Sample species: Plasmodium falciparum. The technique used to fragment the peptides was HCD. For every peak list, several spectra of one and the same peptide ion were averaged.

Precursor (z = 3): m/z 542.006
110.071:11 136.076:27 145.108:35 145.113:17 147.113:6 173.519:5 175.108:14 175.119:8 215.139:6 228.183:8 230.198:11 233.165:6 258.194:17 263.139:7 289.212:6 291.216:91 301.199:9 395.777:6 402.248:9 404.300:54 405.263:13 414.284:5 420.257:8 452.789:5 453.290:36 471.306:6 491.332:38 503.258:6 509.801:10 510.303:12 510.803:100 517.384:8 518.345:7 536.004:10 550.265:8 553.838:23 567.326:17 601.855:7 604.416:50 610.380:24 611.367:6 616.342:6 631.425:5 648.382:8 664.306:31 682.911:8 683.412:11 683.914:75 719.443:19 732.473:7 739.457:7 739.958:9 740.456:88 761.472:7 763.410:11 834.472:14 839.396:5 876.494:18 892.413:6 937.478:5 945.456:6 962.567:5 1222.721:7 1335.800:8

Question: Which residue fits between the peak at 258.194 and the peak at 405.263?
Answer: Taking the difference yields 147.069, in agreement with phenylalanine (F), residue mass 147.068.

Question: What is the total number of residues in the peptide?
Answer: Peptide length = 10 residues.

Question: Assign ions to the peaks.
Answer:
291.22 y1
404.30 y2
491.33 y3
604.42 y4
719.44 y5
834.47 y6
553.84 y7 2+
610.38 y8 2+
683.91 y9 2+
258.19 b1
405.26 b2
518.35 b3
395.78 b4 2+
453.29 b5 2+
510.80 b6 2+
601.86 b8-H2O 2+
230.20 a1
536.00 prec-H2O 3+
503.26 internal-K(itraq4)DD
616.34 internal-IK(itraq4)DD
648.38 internal-FIK(itraq4)D
145.11 tag ion

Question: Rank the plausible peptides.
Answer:
1) (itraq4)-IFIK(itraq4)DDISIK(itraq4)	99%